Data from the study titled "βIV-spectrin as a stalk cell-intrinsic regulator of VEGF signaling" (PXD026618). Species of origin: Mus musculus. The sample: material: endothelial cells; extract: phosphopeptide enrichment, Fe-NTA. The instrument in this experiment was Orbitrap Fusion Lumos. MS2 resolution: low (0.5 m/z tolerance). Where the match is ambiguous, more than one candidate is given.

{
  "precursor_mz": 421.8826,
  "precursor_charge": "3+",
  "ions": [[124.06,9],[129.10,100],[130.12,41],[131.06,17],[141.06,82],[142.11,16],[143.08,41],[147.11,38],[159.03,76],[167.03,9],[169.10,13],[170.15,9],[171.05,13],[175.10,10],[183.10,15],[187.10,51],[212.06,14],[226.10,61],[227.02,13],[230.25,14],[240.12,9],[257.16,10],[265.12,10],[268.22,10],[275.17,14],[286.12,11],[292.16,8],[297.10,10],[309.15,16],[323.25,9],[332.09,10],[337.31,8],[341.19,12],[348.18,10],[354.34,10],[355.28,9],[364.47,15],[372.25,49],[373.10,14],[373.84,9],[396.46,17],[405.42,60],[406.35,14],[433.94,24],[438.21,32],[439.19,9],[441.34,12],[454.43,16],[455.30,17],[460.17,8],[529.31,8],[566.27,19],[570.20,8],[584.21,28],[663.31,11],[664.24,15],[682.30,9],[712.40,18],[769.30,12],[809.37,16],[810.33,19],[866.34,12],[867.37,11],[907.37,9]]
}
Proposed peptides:
- GEVAPKET(ph)PKK (99%)
Calculated monoisotopic mass: 1262.6272 Da; Mass error: -0.9 ppm; Bond coverage: 8 of 10; Source protein: MARCKS-related protein (Marcksl1, P28667); Protein positions: 78-88; Protein's organism: Mus musculus; Precursor neutral mass: 1262.626 Da; Residues whose order the peaks leave open: G1-E2, E7-T8
Ions assigned: 147.11 y1, 275.17 y2, 372.25 y3, 682.30 y5, 810.33 y6, 907.37 y7, 454.43 y7²⁺, 187.10 b2, 286.12 b3, 129.10 y1-H2O, 257.16 y2-H2O, 455.30 y4-H3PO4, 712.40 y6-H3PO4, 169.10 b2-H2O, 159.03 a2, 405.42 y7-H3PO4²⁺ or y6²⁺, 373.10 y3 13C